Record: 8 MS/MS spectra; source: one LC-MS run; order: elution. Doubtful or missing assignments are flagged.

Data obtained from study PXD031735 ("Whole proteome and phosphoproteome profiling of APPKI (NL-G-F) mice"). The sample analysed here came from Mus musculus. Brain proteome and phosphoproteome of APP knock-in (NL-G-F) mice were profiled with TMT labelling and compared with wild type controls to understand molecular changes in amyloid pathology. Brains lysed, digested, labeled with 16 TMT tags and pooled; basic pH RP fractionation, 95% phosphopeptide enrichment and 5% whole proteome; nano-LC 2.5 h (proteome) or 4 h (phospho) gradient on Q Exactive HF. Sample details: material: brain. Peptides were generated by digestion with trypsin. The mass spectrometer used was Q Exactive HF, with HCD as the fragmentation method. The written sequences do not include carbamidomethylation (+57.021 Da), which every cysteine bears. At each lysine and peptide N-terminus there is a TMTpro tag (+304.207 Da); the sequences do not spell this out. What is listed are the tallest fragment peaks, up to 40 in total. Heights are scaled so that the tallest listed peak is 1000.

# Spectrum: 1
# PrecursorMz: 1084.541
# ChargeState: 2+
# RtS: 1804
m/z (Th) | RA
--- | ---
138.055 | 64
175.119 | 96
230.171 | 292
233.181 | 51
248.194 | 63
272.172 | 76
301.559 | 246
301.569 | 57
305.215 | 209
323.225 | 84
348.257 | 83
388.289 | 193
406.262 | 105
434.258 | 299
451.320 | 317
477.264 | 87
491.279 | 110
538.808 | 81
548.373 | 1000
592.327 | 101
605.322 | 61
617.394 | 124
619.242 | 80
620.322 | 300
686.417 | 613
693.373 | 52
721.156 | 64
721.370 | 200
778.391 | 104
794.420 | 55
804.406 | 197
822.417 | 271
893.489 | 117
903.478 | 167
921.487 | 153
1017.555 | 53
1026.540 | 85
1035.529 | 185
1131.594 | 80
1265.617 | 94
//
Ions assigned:
y1	451.320
y2	548.373
b1	434.258
b2	491.279
b3	620.322
b4	721.370
b5	822.417
b6	921.487
b7	1035.529
b9	1265.617
y3-H3PO4	617.394
b5-H2O	804.406
b6-H2O	903.478
a1	406.262
a3	592.327
a4	693.373
a5	794.420
a6	893.489
cleaved tag	305.215
Candidates, best first: {"EGETTVNTETSS(+79.97)PK": "95%"}
Modified residues: phosphorylation on S12 | Calculated mass: 2167.0543 Da | Neutral mass: 2167.067 Da

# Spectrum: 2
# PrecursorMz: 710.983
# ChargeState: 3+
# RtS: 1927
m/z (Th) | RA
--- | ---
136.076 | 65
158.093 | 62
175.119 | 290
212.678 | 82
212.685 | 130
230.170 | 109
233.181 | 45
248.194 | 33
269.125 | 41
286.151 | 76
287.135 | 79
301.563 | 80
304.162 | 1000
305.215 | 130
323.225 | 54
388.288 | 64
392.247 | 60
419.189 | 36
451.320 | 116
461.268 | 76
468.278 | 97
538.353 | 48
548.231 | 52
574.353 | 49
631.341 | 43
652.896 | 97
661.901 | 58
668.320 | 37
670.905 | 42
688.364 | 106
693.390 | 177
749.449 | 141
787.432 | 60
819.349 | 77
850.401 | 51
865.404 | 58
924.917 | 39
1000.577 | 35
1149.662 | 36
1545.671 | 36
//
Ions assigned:
y1	175.119
y2	304.162
y3	419.189
y4	548.231
y7	819.349
b1	468.278
b2	631.341
b3	688.364
b4	787.432
y1-NH3	158.093
y2-H2O	286.151
y2-NH3	287.135
b13-H3PO4^2+	865.404
Imm-Y	136.076
cleaved tag	305.215
Candidates, best first: {"YYGVSS(+79.97)RDAAEEDER": "50%", "YYGVS(+79.97)SRDAAEEDER": "45%"}
Neutral mass: 2129.927 Da

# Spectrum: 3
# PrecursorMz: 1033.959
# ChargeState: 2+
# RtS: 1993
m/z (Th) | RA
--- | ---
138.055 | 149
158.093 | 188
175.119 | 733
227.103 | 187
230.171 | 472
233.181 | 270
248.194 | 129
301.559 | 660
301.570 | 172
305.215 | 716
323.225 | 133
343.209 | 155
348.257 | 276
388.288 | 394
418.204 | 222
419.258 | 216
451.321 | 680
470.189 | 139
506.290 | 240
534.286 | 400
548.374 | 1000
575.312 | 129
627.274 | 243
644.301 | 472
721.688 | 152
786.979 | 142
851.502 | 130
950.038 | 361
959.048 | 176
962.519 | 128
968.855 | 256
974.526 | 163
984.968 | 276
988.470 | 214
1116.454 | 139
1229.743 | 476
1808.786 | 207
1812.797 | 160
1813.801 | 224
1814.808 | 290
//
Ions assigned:
y1	175.119
y3	418.204
y5	644.301
y9	988.470
b2	506.290
y1-NH3	158.093
y5-NH3	627.274
b3-H3PO4	575.312
parent-H3PO4^2+	984.968
internal-PEQD	470.189
cleaved tag	305.215
Candidates, best first: {"SNS(+79.97)TSSMSSGLPEQDR": "60%", "SNST(+79.97)SSMSSGLPEQDR": "10%", "SNSTS(+79.97)SMSSGLPEQDR": "10%", "SNSTSS(+79.97)MSSGLPEQDR": "5%"}
Neutral mass: 2065.903 Da

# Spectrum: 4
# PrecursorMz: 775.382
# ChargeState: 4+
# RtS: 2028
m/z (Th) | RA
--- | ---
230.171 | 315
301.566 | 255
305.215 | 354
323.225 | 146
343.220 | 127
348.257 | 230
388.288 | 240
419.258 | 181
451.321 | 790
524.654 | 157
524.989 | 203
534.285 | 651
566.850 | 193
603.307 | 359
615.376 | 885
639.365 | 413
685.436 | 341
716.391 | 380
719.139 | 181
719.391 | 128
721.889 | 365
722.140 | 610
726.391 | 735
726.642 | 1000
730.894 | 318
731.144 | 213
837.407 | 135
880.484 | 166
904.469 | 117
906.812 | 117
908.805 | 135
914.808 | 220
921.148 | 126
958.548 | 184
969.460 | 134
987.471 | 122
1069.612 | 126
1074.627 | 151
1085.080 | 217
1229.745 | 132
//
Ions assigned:
y1	451.321
y3	685.436
y3^2+	343.220
y7^2+	566.850
y8	1229.745
y8^2+	615.376
y11^3+	524.654
y14^2+	958.548
y14^3+	639.365
b1	419.258
b2	534.285
b3-H3PO4	603.307
b4-H3PO4	716.391
cleaved tag	305.215
y11^3+ M+1	524.989
Candidates, best first: {"NDS(+79.97)LSS(+79.97)DQSESVRPPPPRPHK": "45%", "NDS(+79.97)LS(+79.97)SDQSESVRPPPPRPHK": "30%", "NDS(+79.97)LSSDQS(+79.97)ESVRPPPPRPHK": "10%", "NDS(+79.97)LSSDQSES(+79.97)VRPPPPRPHK": "10%"}
Neutral mass: 3097.499 Da

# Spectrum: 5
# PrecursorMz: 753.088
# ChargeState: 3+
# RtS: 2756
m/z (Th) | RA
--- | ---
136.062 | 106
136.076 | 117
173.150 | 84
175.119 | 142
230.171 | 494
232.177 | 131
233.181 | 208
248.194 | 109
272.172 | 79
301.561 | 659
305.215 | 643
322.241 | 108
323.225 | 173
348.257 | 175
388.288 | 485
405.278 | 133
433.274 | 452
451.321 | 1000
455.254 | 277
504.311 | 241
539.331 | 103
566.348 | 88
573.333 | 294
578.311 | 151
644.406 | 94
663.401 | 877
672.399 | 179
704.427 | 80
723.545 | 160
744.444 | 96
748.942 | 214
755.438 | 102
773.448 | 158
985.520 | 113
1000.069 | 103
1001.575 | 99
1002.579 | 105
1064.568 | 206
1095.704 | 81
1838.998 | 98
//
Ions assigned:
y1	451.321
y2	566.348
y3	663.401
y4	1095.704
y7^2+	744.444
b1	433.274
b2	504.311
b3-H3PO4	573.333
b4-H3PO4	672.399
b5-H3PO4	773.448
b7-H3PO4	1064.568
b8-H3PO4^2+	748.942
a1	405.278
Imm-Y	136.076
cleaved tag	305.215
Candidates, best first: {"QAS(+79.97)VTYQKPDK": "98%"}
Modified residues: phosphorylation on S3 | Calculated mass: 2256.2337 Da | Neutral mass: 2256.242 Da

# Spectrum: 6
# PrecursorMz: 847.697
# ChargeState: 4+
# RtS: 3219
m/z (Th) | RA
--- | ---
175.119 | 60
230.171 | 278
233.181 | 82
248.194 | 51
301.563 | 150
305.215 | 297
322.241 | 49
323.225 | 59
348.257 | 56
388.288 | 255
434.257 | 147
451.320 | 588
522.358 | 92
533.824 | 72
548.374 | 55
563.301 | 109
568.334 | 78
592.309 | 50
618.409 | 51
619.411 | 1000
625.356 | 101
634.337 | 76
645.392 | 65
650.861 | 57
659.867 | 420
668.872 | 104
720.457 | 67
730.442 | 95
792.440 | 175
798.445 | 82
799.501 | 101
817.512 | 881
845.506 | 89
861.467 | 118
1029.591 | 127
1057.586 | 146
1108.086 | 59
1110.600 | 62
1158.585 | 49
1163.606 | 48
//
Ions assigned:
y1	451.320
y2	522.358
y3	619.411
y4	720.457
y5	817.512
y7	1029.591
b1	434.257
b2	563.301
b3	634.337
b4^2+	533.824
y5-H2O	799.501
b5-H3PO4^2+	568.334
b6-H3PO4^2+	625.356
b7-H3PO4^2+	668.872
internal-KPD	645.392
cleaved tag	305.215
Candidates, best first: {"EEAKS(+79.97)NSPVS(+79.97)EKPDPTPAK": "65%", "EEAKS(+79.97)NS(+79.97)PVSEKPDPTPAK": "25%", "EEAKSNS(+79.97)PVS(+79.97)EKPDPTPAK": "5%"}
Neutral mass: 3386.759 Da

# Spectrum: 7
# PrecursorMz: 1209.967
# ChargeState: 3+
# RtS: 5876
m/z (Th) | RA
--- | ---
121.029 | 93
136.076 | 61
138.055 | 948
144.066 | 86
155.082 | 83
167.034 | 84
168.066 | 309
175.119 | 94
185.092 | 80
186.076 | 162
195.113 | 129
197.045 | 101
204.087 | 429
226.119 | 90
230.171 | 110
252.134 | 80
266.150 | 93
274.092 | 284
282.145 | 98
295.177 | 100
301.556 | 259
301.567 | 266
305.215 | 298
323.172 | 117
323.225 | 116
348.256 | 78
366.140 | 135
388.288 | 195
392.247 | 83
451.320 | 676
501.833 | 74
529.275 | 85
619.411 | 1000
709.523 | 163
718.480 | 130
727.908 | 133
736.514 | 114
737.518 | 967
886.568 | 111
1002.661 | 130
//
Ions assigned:
y1	451.320
y3	619.411
y4	718.480
y6	886.568
b1	737.518
b4	1002.661
b4^2+	501.833
a1	709.523
internal-PPA	266.150
cleaved tag	305.215
Candidates, best first: {"KPPAPPS(+79.97)PVQSQSPSTNWS(+79.97)PAVPAK": "30%", "KPPAPPSPVQSQS(+79.97)PSTNWS(+79.97)PAVPAK": "15%", "KPPAPPS(+79.97)PVQSQS(+79.97)PSTNWSPAVPAK": "15%"}
Neutral mass: 3626.879 Da

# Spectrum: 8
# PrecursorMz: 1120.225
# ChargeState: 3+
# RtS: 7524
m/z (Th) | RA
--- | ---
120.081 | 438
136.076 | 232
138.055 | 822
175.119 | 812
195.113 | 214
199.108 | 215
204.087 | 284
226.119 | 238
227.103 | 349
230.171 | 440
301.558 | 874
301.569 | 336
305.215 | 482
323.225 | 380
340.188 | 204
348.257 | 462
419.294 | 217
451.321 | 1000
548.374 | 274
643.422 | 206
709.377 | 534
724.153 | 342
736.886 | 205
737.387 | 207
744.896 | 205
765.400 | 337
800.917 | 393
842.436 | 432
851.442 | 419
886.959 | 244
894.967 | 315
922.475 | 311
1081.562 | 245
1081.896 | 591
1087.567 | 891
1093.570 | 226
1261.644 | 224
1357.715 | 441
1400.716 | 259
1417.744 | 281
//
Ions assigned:
y1	175.119
y12	1417.744
y12^2+	709.377
y13^2+	744.896
y17^2+	894.967
y12-NH3	1400.716
b3-H3PO4	643.422
b11-H3PO4^2+	736.886
b12-H3PO4^2+	765.400
b13-H3PO4^2+	800.917
b14-H3PO4^2+	851.442
b15-H3PO4^2+	886.959
b16-H3PO4^2+	922.475
parent-H3PO4^3+	1087.567
internal-PEL	340.188
Imm-F	120.081
cleaved tag	305.215
b11-H3PO4^2+ M+1	737.387
Candidates, best first: {"RLS(+79.97)LESEGANEGATAAPELSALEEAFRR": "50%", "RLSLES(+79.97)EGANEGATAAPELSALEEAFRR": "35%"}
Neutral mass: 3357.653 Da